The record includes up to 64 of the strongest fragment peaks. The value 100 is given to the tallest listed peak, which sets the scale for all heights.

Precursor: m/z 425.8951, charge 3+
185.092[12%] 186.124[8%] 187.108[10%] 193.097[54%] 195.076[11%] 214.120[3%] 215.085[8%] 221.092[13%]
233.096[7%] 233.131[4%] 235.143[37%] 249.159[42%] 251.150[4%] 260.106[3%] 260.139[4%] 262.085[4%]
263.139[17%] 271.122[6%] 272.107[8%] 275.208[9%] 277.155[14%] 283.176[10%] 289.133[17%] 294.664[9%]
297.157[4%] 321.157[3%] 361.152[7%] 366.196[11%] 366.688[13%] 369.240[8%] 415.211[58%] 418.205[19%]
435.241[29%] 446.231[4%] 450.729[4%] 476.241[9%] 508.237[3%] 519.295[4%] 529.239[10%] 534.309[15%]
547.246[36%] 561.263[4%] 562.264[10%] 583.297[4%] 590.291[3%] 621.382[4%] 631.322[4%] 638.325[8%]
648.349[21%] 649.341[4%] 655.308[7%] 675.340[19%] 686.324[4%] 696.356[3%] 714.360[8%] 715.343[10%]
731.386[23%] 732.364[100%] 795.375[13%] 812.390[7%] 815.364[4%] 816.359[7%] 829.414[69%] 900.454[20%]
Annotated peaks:
y3 +QDR	418.205
y4 +E	547.246
y5 +K	675.340
y6 +G	732.364
y6(2+)	366.688
y7 +P	829.414
y7(2+)	415.211
y8 +A	900.454
y8(2+)	450.729
b2 +IY	277.155
y4-H2O	529.239
y6-H2O	714.360
y6-NH3	715.343
y7-NH3	812.390
a2	249.159
GK internal	186.124
YV-CO internal	235.143
YV internal	263.139
PGK internal	283.176
PGKEQD internal	655.308
Candidate peptides:
1) IYVAPGKEQDR 99%
PTMs: none
Chemical formula: C56H90N16O18
Calculated monoisotopic mass: 1274.6619 Da
Error: +1.2 ppm
Explained intensity: 56%
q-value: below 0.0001
From protein: Uncharacterized protein (LMXM_36_6760, E9AUB1)
Residues: 141-151
Taxon: Leishmania mexicana
Observed mass: 1274.663 Da
Residues whose order the peaks leave open: I1-Y2, Q9-R11

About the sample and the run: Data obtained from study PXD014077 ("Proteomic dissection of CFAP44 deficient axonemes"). Derived from Leishmania mexicana MHOM/GT/2001/U1103. The study asks how loss of the axonemal protein CFAP44 changes the protein composition of the Leishmania mexicana flagellar axoneme. Flagellar skeletons were purified from CFAP44 knockout promastigotes and the parental Cas9 T7 line and compared by label-free quantitative proteomics. Recorded for this sample: strain: MHOM/GT/2001/U1103 Cas9 T7; material: flagellar skeletons (axonemes) of promastigotes; genotype: parental (Cas9 T7); extract: detergent- and salt-insoluble flagellar skeleton fraction. The digestion used trypsin. The instrument was Q Exactive, and the fragmentation method was HCD.